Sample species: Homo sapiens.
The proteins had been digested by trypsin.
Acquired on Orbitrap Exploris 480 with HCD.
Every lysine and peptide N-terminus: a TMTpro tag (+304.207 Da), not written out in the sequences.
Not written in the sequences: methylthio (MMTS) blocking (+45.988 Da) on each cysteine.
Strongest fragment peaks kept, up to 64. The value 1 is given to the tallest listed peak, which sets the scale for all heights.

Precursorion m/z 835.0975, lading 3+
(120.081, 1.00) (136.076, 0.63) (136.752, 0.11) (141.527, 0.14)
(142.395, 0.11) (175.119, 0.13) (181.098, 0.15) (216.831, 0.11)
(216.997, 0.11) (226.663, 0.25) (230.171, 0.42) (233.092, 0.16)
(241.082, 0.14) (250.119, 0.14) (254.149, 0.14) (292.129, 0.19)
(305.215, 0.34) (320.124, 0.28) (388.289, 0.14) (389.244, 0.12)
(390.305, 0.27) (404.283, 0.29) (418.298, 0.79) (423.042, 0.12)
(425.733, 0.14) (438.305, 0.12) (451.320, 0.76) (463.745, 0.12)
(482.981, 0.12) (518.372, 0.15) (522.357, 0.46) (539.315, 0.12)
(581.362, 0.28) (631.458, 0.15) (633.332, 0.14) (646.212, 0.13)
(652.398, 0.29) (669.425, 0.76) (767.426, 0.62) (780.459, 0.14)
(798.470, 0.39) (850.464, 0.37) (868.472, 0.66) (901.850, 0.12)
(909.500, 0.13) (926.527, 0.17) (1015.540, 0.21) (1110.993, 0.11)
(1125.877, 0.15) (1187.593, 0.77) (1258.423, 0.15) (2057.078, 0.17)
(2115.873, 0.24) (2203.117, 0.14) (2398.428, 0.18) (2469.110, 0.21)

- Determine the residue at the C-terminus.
  K = lysine.

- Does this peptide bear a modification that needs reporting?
  No reportable modification.

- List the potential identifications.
  IYADTFGDINYQEFAK [almost certain, 99%]

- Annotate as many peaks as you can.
  120.081	immonium F
136.076	immonium Y
292.129	internal YQ
305.215	tag ion
320.124	internal FGD
390.305	a1
418.298	b1
451.320	y1
522.357	y2
581.362	b2
652.398	b3
669.425	y3
767.426	b4
780.459	y4-H2O
798.470	y4
850.464	b5-H2O
868.472	b5
909.500	y5-NH3
926.527	y5
1015.540	b6
1187.593	b8

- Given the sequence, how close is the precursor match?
  The error is -8.8 ppm relative to the theoretical m/z of 835.1049.

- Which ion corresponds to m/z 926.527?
  m/z 926.527: y5, the last 5 residues (QEFAK), charge 1+.